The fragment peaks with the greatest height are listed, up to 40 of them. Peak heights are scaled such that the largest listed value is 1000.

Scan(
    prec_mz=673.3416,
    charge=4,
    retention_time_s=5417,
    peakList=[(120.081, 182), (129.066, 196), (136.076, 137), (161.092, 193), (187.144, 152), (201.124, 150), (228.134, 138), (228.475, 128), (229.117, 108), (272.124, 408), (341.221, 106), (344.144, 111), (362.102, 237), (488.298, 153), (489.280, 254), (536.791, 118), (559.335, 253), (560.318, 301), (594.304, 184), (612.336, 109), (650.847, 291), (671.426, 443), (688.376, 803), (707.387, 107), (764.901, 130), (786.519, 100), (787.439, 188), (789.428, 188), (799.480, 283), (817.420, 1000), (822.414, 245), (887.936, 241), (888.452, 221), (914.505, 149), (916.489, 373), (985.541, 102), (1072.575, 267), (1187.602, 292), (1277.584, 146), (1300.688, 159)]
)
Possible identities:
1. RLAFAEEVMDDILDSADQPLTGRK (prob. 99%)
PTMs: none
Chemical formula: C115H188N32O40S
Share of listed intensity explained: 72%
Bond coverage: 15 of 23
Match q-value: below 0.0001
Taxon: Homo sapiens
Neutral mass: 2689.337 Da
Assignments:
- imm(F), 120.081
- int. EV-CO, 201.124
- int. EV, 229.117
- int. DDI, 344.144
- int. MDD, 362.102
- b4+, 488.298
- y10++, 536.791
- b5+, 559.335
- y11++, 594.304
- y12++, 650.847
- y6+, 671.426
- b6+, 688.376
- y13++, 707.387
- y14++, 764.901
- a7+, 789.428
- y7+, 799.480
- b7+, 817.420
- y15++, 822.414
- y16++, 887.936
- y8+, 914.505
- b8+, 916.489
- y9+, 985.541
- y10+, 1072.575
- y11+, 1187.602
- b11+, 1277.584
- y12+, 1300.688

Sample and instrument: The biological material was derived from Homo sapiens. Experimental condition: strain: HEK-293T; material: nuclear extract; extract: mNeonGreen-Trap immunoprecipitation. The protease here was trypsin. Fragmentation was carried out by HCD, with Orbitrap Exploris 480 as the instrument.